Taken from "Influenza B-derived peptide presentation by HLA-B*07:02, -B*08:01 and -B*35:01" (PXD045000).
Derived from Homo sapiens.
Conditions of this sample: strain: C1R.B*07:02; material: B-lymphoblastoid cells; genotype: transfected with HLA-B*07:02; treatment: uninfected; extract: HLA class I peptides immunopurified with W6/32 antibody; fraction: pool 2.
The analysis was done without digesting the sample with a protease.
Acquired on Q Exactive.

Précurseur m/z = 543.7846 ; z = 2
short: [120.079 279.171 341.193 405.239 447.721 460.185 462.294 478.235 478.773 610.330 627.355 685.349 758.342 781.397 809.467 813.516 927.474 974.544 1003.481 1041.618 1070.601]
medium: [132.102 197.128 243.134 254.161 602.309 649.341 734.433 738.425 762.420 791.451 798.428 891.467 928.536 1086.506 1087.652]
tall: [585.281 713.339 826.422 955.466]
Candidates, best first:
  RPSPM(+15.99)QLEL - 99%
Monoisotopic mass: 1085.5539 Da; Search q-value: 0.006; Source protein: Pyridoxal kinase (PDXK, O00764); Protein positions: 283-291
Fragment assignments: 713.339: b(6); 826.422: b(7); 585.281: b(5); 955.466: b(8); 243.134: y(2)-18; 254.161: b(2); 798.428: a(7); 649.341: b(6)-64; 891.467: b(8)-64; 132.102: y(1); 341.193: b(3); 685.349: a(6); 478.235: b(8)^2; 927.474: a(8); 460.185: internal-SPM(+15.99)Q